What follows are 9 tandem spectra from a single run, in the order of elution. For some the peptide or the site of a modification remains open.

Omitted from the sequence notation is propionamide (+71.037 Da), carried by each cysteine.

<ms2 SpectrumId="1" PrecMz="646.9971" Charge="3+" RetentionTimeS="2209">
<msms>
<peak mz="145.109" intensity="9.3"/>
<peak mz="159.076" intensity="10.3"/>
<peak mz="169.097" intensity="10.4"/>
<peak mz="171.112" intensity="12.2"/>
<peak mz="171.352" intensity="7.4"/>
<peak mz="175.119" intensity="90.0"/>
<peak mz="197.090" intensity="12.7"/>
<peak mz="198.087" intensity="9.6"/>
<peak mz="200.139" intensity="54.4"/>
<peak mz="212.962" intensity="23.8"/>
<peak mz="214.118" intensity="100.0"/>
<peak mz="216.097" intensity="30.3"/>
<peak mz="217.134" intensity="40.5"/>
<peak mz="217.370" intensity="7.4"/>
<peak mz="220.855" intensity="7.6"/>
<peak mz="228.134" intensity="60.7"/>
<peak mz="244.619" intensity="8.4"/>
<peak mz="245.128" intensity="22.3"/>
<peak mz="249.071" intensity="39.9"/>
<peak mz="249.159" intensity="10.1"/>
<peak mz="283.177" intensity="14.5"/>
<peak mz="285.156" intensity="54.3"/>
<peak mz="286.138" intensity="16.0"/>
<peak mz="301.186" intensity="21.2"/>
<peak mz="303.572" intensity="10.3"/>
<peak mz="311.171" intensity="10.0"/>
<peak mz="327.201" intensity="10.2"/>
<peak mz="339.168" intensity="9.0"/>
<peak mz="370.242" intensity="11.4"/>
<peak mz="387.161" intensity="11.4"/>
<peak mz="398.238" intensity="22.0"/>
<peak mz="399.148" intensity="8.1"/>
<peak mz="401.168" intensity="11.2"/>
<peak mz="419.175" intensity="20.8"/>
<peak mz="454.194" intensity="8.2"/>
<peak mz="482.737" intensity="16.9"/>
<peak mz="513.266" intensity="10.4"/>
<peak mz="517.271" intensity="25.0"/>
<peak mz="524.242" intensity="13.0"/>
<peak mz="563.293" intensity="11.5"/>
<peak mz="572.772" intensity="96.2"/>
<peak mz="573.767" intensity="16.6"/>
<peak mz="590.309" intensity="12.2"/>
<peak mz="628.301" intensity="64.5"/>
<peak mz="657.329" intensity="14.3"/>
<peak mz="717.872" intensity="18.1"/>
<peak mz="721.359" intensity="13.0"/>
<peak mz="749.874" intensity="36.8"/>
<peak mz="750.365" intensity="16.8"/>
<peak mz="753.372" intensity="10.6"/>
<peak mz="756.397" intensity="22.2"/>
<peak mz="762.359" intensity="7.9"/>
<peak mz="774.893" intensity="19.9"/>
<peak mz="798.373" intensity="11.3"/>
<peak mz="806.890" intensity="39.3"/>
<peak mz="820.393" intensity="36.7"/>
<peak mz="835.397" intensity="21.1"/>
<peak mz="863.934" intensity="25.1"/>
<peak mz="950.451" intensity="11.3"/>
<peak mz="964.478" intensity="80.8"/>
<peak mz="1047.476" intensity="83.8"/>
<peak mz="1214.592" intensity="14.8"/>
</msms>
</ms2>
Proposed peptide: VNINGGAVSLGHPIGM[Dioxidation]SGAR (low, 40%)
Peak identities:
  175.119 y1
  197.090 b2-NH3
  198.087 int. SGA-H2O
  214.118 b2
  216.097 int. SGA
  228.134 int. GAV
  285.156 int. ING
  327.201 b3
  657.329 y13^2
  721.359 y15^2
  749.874 y16^2
  798.373 y17-NH3^2
  806.890 y17^2
  820.393 y8
  1214.592 y12

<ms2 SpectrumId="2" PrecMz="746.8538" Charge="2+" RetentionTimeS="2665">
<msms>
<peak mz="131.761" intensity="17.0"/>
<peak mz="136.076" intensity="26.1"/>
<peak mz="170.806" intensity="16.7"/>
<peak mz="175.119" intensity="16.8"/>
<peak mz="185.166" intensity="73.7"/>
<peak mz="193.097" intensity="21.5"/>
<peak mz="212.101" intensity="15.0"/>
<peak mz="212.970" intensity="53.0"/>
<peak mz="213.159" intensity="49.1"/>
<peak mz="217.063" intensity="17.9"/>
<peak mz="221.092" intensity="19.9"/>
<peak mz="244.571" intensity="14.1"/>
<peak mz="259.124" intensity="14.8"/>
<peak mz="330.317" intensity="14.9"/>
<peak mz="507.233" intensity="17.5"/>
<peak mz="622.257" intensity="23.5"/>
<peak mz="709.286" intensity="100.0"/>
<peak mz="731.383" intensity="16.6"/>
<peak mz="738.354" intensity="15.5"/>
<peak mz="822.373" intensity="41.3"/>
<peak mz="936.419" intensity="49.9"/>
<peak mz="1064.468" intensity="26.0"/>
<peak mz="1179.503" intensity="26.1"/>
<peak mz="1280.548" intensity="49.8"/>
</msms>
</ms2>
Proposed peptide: LVTDQNISDNW[Dioxidation]R (fairly high, 90%)
Precursor error: -1.6 ppm
Peak identities:
  175.119 y1
  185.166 a2
  213.159 b2
  507.233 y3
  622.257 y4
  709.286 y5
  822.373 y6
  936.419 y7
  1064.468 y8
  1179.503 y9
  1280.548 y10

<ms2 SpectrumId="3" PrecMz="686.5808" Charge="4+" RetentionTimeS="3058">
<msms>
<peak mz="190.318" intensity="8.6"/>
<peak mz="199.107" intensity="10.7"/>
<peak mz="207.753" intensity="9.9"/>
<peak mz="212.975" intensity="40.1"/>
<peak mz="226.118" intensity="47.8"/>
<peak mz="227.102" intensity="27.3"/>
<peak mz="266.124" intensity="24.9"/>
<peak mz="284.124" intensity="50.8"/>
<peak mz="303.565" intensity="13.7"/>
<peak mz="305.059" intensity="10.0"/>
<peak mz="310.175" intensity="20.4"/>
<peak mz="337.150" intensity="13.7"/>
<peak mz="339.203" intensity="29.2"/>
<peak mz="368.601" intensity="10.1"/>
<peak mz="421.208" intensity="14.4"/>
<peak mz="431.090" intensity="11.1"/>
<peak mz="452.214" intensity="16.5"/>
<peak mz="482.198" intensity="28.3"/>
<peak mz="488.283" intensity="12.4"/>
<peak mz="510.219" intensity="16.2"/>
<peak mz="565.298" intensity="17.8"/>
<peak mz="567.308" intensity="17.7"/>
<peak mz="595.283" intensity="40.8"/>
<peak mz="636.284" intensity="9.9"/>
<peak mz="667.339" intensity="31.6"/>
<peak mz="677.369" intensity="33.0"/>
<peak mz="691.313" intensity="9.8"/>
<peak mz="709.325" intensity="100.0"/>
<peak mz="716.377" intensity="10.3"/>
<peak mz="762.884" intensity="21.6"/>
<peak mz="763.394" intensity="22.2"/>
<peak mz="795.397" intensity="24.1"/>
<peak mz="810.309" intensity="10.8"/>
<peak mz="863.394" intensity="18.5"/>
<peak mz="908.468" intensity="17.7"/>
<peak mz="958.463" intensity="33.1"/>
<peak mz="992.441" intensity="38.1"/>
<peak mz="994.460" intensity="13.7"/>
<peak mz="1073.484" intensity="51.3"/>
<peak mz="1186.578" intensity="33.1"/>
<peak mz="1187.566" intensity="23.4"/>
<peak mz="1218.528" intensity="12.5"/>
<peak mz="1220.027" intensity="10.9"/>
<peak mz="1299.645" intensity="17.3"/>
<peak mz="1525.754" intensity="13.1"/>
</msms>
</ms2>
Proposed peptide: HQSEINPGEPEPQILDYQTQQYK at M+1 (high, 99%)
Taxon: Bos taurus
Peak identities:
  199.107 int. EP-CO
  226.118 int. PQ
  227.102 int. EP
  266.124 b2
  284.124 int. PGE
  310.175 y2
  339.203 int. PQI
  421.208 y3-NH3
  452.214 int. PEPQ
  482.198 b4
  510.219 int. PGEPE
  565.298 int. PEPQI
  567.308 int. PQILD
  595.283 b5
  667.339 y5
  691.313 b6-H2O
  709.325 b6
  762.884 y12^2
  795.397 y6
  863.394 b8
  958.463 y7
  992.441 b9
  1073.484 y8
  1186.578 y9
  1218.528 b11
  1299.645 y10

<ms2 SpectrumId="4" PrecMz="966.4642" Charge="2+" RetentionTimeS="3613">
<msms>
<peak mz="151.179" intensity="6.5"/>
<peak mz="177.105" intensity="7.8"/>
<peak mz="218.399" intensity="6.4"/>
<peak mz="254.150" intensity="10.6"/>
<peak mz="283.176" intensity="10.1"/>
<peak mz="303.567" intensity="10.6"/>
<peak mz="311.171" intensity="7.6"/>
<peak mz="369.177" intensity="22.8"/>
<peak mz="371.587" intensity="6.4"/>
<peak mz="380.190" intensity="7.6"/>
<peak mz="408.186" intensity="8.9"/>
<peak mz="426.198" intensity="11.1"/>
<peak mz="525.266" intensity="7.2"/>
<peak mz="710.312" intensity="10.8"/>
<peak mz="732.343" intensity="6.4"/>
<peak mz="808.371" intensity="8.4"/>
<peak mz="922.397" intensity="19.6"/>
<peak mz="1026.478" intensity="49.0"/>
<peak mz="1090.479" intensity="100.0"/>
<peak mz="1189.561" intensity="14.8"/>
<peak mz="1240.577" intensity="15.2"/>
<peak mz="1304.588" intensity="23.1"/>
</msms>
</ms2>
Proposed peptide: GFIGPGVDVPAPDM[Oxidation]STGE[Methyl]R (very low, 35%)
Peak identities:
  177.105 a2
  254.150 int. PGV
  311.171 int. GPGV
  369.177 int. PGVD
  710.312 y6
  922.397 y8
  1090.479 y10
  1189.561 y11
  1240.577 y12-CH4SO
  1304.588 y12

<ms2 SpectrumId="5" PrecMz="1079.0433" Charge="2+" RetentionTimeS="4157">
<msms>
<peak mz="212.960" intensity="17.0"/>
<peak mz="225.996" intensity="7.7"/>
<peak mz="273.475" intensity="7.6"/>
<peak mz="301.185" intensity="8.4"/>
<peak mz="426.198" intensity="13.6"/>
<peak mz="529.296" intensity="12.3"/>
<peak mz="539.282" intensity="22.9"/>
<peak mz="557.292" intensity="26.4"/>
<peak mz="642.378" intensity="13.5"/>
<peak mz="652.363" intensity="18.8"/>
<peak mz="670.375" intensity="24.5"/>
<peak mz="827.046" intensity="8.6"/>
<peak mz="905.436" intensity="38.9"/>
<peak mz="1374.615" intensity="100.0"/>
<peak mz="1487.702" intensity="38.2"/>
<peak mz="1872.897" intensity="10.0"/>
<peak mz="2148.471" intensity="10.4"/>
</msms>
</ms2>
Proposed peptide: SGLGELILPENEP[Oxidation]GSSIM[Oxidation]PGK (very low, 35%)
Peak identities:
  301.185 y3
  426.198 b5-H2O
  529.296 a6
  539.282 b6-H2O
  557.292 b6
  642.378 a7
  652.363 b7-H2O
  670.375 b7
  905.436 y9
  1374.615 y13
  1487.702 y14

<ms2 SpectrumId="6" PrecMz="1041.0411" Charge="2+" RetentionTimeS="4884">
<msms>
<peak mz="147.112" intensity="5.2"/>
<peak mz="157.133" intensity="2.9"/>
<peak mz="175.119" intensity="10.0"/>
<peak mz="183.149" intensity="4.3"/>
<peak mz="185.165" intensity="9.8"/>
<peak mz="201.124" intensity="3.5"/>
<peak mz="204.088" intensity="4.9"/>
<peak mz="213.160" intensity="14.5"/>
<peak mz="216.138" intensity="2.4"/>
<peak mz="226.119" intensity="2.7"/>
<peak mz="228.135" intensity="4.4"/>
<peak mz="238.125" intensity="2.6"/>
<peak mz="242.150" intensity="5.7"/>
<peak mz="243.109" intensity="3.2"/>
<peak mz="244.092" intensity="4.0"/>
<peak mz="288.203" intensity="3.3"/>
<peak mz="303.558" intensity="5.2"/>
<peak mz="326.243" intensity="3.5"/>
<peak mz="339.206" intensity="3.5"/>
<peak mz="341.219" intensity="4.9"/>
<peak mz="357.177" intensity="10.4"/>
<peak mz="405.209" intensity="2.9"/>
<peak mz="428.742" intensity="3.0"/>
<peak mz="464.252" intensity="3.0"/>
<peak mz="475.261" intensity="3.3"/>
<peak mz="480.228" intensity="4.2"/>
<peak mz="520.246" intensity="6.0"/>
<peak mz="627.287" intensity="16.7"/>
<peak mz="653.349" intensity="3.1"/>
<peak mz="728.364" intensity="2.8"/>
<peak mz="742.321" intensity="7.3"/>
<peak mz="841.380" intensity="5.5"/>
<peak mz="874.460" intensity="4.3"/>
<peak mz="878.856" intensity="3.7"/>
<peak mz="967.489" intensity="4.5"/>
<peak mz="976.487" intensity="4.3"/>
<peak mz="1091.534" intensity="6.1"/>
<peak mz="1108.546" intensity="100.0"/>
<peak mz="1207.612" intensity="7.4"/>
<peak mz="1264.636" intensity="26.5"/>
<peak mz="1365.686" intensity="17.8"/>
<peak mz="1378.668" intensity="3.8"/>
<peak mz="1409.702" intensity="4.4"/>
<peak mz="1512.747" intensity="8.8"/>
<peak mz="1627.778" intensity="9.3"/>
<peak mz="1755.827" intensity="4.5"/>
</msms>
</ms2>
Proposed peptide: VILQDFTGVPAVVDFAAM[Dioxidation]R (fairly high, 85%)
Precursor error: +0.6 ppm
Taxon: Bos taurus
Peak identities:
  175.119 y1
  185.165 a2
  213.160 b2
  242.150 int. LQ
  244.092 int. QD
  326.243 b3
  357.177 int. LQD
  480.228 y4
  627.287 y5
  742.321 y6
  841.380 y7
  874.460 b8
  1091.534 y10-NH3
  1108.546 y10
  1207.612 y11
  1264.636 y12
  1365.686 y13
  1512.747 y14
  1627.778 y15
  1755.827 y16

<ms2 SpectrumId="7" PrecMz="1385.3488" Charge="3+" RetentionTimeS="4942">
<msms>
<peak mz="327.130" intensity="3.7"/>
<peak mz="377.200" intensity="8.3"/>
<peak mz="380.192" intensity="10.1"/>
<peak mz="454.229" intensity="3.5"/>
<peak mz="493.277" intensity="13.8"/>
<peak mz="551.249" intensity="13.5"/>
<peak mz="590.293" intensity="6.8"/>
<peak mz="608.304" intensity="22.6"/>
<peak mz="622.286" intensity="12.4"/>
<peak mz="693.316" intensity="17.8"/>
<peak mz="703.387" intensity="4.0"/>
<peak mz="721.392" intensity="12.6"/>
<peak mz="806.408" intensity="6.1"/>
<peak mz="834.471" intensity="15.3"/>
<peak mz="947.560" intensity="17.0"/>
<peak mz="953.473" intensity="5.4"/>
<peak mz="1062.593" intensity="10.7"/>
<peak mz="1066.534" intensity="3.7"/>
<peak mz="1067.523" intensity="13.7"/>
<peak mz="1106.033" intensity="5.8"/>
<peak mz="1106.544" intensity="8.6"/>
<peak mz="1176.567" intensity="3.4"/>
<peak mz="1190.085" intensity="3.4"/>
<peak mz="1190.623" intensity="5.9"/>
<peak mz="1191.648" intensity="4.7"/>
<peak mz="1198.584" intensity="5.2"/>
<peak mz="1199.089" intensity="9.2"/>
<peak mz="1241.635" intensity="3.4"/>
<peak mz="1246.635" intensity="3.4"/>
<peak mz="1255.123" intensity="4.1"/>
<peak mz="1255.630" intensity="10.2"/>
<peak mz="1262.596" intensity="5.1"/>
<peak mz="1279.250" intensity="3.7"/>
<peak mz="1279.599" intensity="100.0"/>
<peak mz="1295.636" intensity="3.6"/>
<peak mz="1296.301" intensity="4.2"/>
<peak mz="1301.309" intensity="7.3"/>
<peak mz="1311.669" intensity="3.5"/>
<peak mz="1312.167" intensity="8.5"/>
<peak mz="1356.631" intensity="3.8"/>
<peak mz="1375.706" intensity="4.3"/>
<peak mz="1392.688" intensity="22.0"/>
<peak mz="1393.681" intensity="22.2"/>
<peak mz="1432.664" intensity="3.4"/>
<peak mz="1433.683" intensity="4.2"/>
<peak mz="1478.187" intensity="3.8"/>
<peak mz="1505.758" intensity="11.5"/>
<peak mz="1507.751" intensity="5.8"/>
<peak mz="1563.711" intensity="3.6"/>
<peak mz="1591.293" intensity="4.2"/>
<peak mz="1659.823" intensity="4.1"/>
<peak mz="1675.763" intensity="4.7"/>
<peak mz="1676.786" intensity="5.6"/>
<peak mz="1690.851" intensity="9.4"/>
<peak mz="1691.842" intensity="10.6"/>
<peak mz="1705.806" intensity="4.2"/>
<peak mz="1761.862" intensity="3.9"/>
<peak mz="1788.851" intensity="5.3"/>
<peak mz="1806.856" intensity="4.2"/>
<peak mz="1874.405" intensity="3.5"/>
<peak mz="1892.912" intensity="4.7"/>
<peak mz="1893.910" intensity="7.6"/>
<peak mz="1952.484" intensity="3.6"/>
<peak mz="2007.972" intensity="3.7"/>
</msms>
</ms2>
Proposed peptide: SYPGPQLDILIDQGKEDEFLSDGQ[Deamidated]LLPDNFIAACTEK at M+2 (low, 60%); SYPGPQLDILIDQGKEDEFLSDGQLLPDNFIAACTEK at M+3 (very low, 15%); SYPGPQLDILIDQ[Deamidated]GKEDEFLSDGQLLPDNFIAACTEK at M+2 (very low, 10%)
A deamidated peptide is hard to tell from a heavier isotope of the unmodified one.
Taxon: Bos taurus
Peak identities for the first candidate:
  327.130 int. PDN
  377.200 y3
  380.192 int. PGPQ
  454.229 int. PQLD
  493.277 int. PGPQL
  551.249 y4
  608.304 int. PGPQLD
  622.286 y5
  693.316 y6
  806.408 y7
  953.473 y8
  1067.523 y9
  1262.596 y11-NH3
  1279.599 y11
  1295.636 b12-NH3
  1301.309 y35^3
  1356.631 y24^2
  1392.688 y12
  1393.681 y12 iso1
  1478.187 y26^2
  1505.758 y13
  1591.293 y28^2
  1691.842 y15
  1761.862 y31^2
  1788.851 y16-H2O
  1806.856 y16
  1874.405 y33^2
  1893.910 y17

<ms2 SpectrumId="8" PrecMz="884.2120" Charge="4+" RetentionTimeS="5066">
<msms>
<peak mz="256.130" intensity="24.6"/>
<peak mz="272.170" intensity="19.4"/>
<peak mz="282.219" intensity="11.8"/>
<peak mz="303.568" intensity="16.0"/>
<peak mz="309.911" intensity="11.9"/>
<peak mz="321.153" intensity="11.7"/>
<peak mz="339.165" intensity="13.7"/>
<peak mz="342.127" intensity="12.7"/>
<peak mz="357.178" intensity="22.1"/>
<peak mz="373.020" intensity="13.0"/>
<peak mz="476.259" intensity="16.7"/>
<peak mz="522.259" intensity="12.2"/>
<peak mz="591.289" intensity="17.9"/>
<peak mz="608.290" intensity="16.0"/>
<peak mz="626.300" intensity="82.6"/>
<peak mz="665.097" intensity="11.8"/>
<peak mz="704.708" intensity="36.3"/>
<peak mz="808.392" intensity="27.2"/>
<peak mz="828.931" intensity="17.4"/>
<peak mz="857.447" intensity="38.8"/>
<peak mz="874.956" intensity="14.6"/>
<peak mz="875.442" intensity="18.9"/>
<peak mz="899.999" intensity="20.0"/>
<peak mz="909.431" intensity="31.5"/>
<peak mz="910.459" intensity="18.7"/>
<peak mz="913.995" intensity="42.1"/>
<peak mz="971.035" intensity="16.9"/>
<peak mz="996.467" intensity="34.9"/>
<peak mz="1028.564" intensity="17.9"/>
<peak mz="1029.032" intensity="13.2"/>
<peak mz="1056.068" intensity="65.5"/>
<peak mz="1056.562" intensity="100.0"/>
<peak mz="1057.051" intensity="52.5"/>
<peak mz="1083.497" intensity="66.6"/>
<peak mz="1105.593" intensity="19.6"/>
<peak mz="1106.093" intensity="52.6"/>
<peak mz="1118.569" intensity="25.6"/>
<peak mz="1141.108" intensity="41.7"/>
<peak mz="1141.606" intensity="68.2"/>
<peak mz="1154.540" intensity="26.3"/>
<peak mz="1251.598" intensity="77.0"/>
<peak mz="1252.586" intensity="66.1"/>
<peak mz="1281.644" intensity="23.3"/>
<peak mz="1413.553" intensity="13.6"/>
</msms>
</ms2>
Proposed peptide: DLAGILAHALETSHVQGILNGVAPASSTTNAEFAR at M+2 (low, 55%); DLAGILAHALETSHVQGILN[Deamidated]GVAPASSTTNAEFAR at M+1 (very low, 30%)
A deamidated peptide is hard to tell from a heavier isotope of the unmodified one.
Taxon: Bos taurus
Peak identities for the first candidate:
  256.130 int. PAS
  339.165 b4-H2O
  357.178 b4
  522.259 y4
  626.300 y12^2
  808.392 y7
  828.931 b16^2
  857.447 b17^2
  909.431 y8
  913.995 b18^2
  996.467 y9
  1056.068 b21^2
  1056.562 b21^2 iso1
  1083.497 y10
  1105.593 b22^2
  1106.093 b22^2 iso1
  1141.108 b23^2
  1141.606 b23^2 iso1
  1154.540 y11
  1251.598 y12

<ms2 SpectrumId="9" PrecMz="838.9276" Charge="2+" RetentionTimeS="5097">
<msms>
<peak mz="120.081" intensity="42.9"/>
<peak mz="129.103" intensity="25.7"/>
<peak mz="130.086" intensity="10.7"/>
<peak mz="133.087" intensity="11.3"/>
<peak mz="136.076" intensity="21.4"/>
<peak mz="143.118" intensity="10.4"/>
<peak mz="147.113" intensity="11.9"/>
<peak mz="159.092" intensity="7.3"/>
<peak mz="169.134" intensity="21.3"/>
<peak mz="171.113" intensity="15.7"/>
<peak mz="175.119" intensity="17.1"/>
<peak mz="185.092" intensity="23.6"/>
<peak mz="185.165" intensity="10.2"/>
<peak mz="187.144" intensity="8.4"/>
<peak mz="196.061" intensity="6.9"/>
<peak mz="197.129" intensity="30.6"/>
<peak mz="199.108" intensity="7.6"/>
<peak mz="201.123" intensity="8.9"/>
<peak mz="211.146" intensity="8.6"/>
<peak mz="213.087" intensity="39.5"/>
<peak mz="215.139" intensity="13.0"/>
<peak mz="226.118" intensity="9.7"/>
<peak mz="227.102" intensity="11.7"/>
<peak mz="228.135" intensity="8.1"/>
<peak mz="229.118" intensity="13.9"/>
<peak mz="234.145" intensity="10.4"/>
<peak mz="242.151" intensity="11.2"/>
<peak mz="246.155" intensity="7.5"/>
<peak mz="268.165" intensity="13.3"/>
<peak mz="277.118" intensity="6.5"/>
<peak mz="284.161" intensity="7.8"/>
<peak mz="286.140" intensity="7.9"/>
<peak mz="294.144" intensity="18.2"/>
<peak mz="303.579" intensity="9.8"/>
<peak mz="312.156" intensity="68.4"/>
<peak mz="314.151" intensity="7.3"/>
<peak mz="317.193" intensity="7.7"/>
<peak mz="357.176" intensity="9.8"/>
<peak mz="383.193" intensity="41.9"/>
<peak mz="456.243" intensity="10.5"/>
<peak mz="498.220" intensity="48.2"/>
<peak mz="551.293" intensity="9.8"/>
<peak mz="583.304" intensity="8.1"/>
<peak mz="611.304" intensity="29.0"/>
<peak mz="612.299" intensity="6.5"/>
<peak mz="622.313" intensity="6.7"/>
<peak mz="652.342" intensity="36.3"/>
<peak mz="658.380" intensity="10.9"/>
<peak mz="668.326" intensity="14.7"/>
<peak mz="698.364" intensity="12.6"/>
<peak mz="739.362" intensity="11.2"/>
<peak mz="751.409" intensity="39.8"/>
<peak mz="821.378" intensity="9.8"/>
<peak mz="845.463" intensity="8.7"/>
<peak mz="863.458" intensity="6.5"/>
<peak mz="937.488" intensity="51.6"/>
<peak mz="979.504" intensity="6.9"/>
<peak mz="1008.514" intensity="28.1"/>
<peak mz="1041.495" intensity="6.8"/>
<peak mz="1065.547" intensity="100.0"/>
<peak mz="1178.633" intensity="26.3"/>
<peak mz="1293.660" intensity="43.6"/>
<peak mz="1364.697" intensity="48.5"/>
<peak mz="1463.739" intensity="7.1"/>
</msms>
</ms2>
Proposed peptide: DPVADLGAWVTSFAAR at M+1 (high, 99%)
Taxon: Bos taurus
Peak identities:
  120.081 imm(F)
  143.118 int. VA-CO
  159.092 imm(W)
  169.134 int. PV-CO
  171.113 int. VA
  175.119 y1
  185.092 a2
  197.129 int. PV
  201.123 int. VT
  213.087 b2
  229.118 int. DL
  242.151 int. LGA
  246.155 y2
  268.165 int. PVA
  284.161 a3
  286.140 int. VAD
  294.144 b3-H2O
  312.156 b3
  317.193 y3
  357.176 int. ADLG
  383.193 b4
  498.220 b5
  551.293 y5
  611.304 b6
  652.342 y6
  668.326 b7
  739.362 b8
  751.409 y7
  937.488 y8
  1065.547 y10
  1178.633 y11
  1293.660 y12
  1364.697 y13

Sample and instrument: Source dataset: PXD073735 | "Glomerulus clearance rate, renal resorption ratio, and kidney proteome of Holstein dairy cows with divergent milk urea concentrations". The specimen is from Bos taurus. Conditions of this sample: strain: German Holstein; material: kidney cortex and medulla; medium: total mixed ration, 15% crude protein. Digestion was done with trypsin. Acquisition was done on Q Exactive HF.